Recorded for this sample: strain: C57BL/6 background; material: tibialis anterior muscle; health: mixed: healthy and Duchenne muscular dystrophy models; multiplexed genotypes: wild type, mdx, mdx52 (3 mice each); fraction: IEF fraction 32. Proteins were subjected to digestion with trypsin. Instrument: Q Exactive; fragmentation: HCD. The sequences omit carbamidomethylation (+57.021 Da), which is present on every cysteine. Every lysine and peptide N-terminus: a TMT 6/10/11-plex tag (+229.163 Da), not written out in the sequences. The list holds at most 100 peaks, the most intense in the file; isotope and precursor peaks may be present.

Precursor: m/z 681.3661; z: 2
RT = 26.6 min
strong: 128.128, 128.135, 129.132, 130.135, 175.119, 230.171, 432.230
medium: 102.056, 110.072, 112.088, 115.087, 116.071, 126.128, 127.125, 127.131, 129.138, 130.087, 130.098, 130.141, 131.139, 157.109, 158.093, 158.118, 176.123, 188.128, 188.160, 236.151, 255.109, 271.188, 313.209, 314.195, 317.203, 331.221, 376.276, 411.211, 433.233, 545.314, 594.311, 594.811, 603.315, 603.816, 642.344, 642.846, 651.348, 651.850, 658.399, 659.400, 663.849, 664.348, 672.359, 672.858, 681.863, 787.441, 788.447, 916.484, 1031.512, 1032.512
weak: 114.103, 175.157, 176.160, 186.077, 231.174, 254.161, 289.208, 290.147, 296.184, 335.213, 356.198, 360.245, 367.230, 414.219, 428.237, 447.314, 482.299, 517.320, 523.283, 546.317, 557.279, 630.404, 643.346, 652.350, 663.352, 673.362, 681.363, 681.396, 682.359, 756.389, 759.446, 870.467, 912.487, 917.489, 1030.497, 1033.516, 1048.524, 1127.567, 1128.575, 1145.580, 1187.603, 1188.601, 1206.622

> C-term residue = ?
Arginine, symbol R.

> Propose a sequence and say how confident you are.
SDLLEEDRR
Conf.: very high, 99%

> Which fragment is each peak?
102.056 (immonium E), 112.088 (immonium R-NH3), 126.128 (tag reporter), 127.125 (tag reporter), 127.131 (tag reporter), 128.128 (tag reporter), 128.135 (tag reporter), 129.132 (tag reporter), 129.138 (tag reporter), 130.135 (tag reporter), 130.141 (tag reporter), 131.139 (tag reporter), 157.109 (y1-H2O), 158.093 (y1-NH3), 175.119 (y1), 176.123 (y1 iso1), 230.171 (intact tag), 231.174 (intact tag iso1), 289.208 (a1), 313.209 (y2-H2O), 314.195 (y2-NH3), 317.203 (b1), 331.221 (y2), 414.219 (b2-H2O), 428.237 (y3-H2O), 432.230 (b2), 433.233 (b2 iso1), 517.320 (a3), 545.314 (b3), 546.317 (b3 iso1), 557.279 (y4-H2O), 594.311 (b8 2+), 594.811 (b8 2+ iso1), 630.404 (a4), 658.399 (b4), 659.400 (b4 iso1), 672.359 (p-H2O 2+), 672.858 (p-NH3 2+), 673.362 (p-NH3 2+ iso1), 681.363 (p 2+), 681.863 (p 2+ iso1), 682.359 (p 2+ iso2), 759.446 (a5), 787.441 (b5), 788.447 (b5 iso1), 912.487 (y7-H2O), 916.484 (b6), 917.489 (b6 iso1), 1031.512 (b7), 1032.512 (b7 iso1), 1033.516 (b7 iso2), 1187.603 (b8), 1188.601 (b8 iso1)

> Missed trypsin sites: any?
Missed sites: 1, after R8.